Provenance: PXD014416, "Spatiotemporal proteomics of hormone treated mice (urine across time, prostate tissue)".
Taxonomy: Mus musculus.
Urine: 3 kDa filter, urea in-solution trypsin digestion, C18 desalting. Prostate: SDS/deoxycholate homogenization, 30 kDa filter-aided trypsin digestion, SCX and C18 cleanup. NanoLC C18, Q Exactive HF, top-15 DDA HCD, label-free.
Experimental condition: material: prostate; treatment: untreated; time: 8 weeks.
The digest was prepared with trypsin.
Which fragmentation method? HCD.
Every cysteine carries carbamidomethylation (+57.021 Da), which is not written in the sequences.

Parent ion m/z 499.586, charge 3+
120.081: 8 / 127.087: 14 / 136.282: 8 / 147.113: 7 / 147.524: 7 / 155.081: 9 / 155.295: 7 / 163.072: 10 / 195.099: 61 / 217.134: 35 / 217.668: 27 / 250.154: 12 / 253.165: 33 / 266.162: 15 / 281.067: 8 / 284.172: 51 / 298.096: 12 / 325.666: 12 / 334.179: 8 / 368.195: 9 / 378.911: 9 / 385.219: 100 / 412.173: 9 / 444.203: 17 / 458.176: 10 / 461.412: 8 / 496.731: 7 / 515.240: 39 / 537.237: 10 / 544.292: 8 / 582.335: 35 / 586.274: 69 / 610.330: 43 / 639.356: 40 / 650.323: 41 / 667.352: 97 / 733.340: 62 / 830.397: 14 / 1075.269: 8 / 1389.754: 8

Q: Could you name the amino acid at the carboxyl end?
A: Lysine (K)

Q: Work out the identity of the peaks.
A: 147.113: y1 +K; 284.172: y2 +H; 444.203: y3 +C; 515.240: y4 +A; 586.274: y5 +A; 733.340: y6 +F; 830.397: y7 +P; 385.219: b3 +IRD; 610.330: b5 +PQ; 667.352: b6 +G; 334.179: b6(2+); 266.162: y2-18; 253.165: b2-17; 127.087: b2-17(2+); 368.195: b3-17; 650.323: b6-17; 325.666: b6-17(2+); 582.335: a5; 639.356: a6; 155.081: int. GP; 298.096: int. CH; 120.081: Imm-F

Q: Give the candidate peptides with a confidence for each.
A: IRDPQGPFAACHK
Posterior probability: 99%